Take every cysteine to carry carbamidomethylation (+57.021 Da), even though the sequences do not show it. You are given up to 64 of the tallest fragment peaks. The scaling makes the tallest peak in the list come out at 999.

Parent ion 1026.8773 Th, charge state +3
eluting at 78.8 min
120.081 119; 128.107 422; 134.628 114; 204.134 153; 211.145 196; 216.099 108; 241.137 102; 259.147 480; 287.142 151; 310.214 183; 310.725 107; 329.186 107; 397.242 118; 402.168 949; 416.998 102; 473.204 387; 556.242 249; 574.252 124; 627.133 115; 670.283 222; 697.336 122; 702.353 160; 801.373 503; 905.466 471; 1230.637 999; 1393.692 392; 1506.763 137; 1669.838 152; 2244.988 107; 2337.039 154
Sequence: [Delta:H(2)C(2)]-IM[Oxidation]DATNILVSPLVYLYPDIPKEEAFGK [40%]; else something unlisted [60%]
Peak labels: 120.08 = immonium F | 204.13 = y2 | 211.15 = internal PL | 216.10 = internal TN | 259.15 = a2 | 287.14 = b2 | 397.24 = internal LVSP | 402.17 = b3 | 473.20 = b4 | 556.24 = b5-H2O | 574.25 = b5 | 670.28 = b6-H2O | 801.37 = b7 | 905.47 = y8 | 1230.64 = y11 | 1393.69 = y12 | 1506.76 = y13 | 1669.84 = y14

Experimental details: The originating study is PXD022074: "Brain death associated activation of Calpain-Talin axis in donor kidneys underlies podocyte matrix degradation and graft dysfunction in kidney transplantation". In terms of species, the sample is from Homo sapiens. The sample: run type: fraction series; material: kidney cortex biopsy, pooled; fraction: gel slice 08. Enzyme: trypsin. The measurements were made on Q Exactive HF.